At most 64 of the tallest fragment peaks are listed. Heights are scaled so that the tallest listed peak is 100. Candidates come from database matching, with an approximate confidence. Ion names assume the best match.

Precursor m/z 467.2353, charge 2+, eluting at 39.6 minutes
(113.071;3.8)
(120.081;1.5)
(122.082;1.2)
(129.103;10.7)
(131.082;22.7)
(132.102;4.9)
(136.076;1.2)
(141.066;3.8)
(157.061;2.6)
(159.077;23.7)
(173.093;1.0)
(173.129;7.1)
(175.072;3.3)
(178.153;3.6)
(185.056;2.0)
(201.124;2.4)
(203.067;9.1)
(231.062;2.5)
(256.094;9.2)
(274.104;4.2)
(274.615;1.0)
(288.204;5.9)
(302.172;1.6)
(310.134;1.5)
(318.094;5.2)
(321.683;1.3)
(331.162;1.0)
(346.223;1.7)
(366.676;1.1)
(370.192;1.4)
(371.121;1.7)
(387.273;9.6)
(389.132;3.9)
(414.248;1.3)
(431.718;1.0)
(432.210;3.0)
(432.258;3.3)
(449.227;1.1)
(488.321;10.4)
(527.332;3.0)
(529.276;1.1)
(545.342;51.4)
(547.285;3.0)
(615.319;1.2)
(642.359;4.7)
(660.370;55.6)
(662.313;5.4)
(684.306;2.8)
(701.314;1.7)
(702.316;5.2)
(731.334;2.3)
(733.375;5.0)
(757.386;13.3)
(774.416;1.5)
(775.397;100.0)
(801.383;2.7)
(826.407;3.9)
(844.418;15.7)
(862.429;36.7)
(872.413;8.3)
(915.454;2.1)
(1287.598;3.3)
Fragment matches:
* 132.102 = y1 +I
* 288.204 = y2 +R
* 387.273 = y3 +V
* 488.321 = y4 +T
* 545.342 = y5 +G
* 660.370 = y6 +D
* 775.397 = y7 +D
* 862.429 = y8 +S
* 431.718 = y8++
* 159.077 = b2 +AS
* 274.104 = b3 +D
* 389.132 = b4 +D
* 527.332 = y5-H2O
* 642.359 = y6-H2O
* 321.683 = y6-H2O++
* 757.386 = y7-H2O
* 844.418 = y8-H2O
* 141.066 = b2-H2O
* 256.094 = b3-H2O
* 371.121 = b4-H2O
* 131.082 = a2
* 173.129 = int(TV-CO)
* 175.072 = int(SD-CO)
* 185.056 = int(SD-H2O)
* 201.124 = int(TV)
* 203.067 = int(SD)
* 231.062 = int(DD)
* 318.094 = int(SDD)
* 414.248 = int(GTVR)
Best candidate: ASDDGTVRI (confidence 0.99)
Elemental formula: C37H64N12O16
Theoretical neutral mass: 932.4563 Da
Error: -0.3 ppm
Share of listed intensity explained: 82%
From protein: WD repeat-containing protein 26 (WDR26, Q9H7D7)
Protein's organism: Homo sapiens
Neutral mass: 932.456 Da
Residues whose order the peaks leave open: none

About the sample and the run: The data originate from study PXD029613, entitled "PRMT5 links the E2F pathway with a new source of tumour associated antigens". The sample analysed here came from Homo sapiens. Sample details: strain: HCT116; material: colon cancer cells. Keep in mind that nobody digested this sample with a protease before measuring it. Acquisition was done on Orbitrap Fusion Lumos.